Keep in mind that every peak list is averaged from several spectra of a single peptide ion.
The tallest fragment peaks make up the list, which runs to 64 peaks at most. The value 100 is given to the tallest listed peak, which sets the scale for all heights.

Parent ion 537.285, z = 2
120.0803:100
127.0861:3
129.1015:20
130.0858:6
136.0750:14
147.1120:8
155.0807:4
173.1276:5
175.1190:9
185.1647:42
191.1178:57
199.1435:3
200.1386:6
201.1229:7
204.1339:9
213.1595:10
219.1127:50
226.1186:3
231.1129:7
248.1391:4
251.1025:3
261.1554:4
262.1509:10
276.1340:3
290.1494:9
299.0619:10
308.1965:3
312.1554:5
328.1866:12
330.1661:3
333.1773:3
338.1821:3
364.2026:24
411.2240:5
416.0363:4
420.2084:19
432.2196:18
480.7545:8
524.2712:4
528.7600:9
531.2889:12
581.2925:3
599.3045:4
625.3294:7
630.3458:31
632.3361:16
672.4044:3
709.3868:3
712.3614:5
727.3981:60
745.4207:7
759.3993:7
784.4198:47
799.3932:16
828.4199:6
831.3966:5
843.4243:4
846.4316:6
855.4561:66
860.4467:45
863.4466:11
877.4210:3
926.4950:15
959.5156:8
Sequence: FAAGPPISEGK (0.99)
Mods: none; Elemental formula: C49H76N12O15; Source protein: Corneodesmosin (CDSN, Q15517)
Assigned peaks: 147.11 (y1), 204.13 (y2), 333.18 (y3), 420.21 (y4), 630.35 (y6), 727.40 (y7), 364.20 (y7^2), 784.42 (y8), 855.46 (y9), 926.50 (y10), 219.11 (b2), 290.15 (b3), 129.10 (y1-H2O), 130.09 (y1-NH3), 709.39 (y7-H2O), 191.12 (a2), 127.09 (int(GP-CO)), 155.08 (int(GP)), 173.13 (int(IS-CO)), 201.12 (int(IS)), 226.12 (int(AGP)), 308.20 (int(PPI)), 312.16 (int(ISE-H2O)), 330.17 (int(ISE)), 524.27 (int(PPISE)), 581.29 (int(PPISEG)), 120.08 (imm F)

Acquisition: Biological source: Homo sapiens. The peptide ions were fragmented by HCD.